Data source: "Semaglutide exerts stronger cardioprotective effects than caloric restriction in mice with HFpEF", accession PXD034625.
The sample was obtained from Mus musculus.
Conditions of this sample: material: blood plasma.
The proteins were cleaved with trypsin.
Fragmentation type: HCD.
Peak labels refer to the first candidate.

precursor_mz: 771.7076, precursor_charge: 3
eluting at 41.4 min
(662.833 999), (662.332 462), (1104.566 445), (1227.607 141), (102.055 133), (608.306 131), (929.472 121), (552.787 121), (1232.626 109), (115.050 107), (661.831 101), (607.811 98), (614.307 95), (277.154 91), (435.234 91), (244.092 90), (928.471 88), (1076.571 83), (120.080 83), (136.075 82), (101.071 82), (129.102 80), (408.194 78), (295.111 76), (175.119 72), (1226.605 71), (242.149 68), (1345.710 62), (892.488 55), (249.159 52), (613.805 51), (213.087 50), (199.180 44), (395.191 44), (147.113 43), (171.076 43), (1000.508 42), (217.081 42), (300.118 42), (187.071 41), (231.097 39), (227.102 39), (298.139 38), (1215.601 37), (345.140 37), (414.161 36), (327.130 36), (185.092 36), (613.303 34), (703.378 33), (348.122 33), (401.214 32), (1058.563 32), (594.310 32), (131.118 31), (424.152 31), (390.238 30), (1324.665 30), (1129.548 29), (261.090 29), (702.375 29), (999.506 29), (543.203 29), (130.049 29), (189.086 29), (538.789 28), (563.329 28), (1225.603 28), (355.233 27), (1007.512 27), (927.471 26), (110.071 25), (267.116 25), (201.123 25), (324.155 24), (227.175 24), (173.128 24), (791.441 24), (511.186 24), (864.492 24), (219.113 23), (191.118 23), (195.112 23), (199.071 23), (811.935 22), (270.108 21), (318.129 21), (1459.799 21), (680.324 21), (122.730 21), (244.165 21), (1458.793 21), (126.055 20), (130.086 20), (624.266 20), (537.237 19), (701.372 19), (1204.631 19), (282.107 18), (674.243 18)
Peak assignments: 101.071 [immonium Q]; 102.055 [immonium E]; 115.050 [b2]; 136.075 [immonium Y]; 175.119 [y1]; 244.092 [b3]; 300.118 [ETS-18 internal]; 318.129 [ETS internal]; 327.130 [b4-18]; 345.140 [b4]; 348.122 [SEM internal]; 355.233 [LIQ internal]; 390.238 [YLI internal]; 408.194 [MYL internal]; 414.161 [b5-18]; 424.152 [EMY internal]; 435.234 [y3]; 511.186 [SEMY internal]; 537.237 [EMYL internal]; 543.203 [b6-18]; 552.787 [y9^2]; 563.329 [y4]; 607.811 [y10-18^2]; 608.306 [y10-17^2]; 674.243 [b7-18]; 791.441 [y6]; 892.488 [y7]; 1007.512 [y8]; 1104.566 [y9]; 1215.601 [y10-17]; 1232.626 [y10]; 1345.710 [y11]; 1458.793 [y12]; 1459.799 [y12 iso1]
Putative peptide: GGETSEMYLIQPDTS[+27.9949]IKPYR
How sure: 85%
Mods: formylation on S15
Chemical formula: C101H157N25O35S
Monoisotopic mass: 2312.0995 Da
Precursor error: +0.7 ppm
Bonds covered: 13 of 19
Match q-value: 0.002
Protein: Fibrinogen beta chain (Fgb, Q8K0E8)
Position in protein: 238-257
Measured neutral mass: 2312.101 Da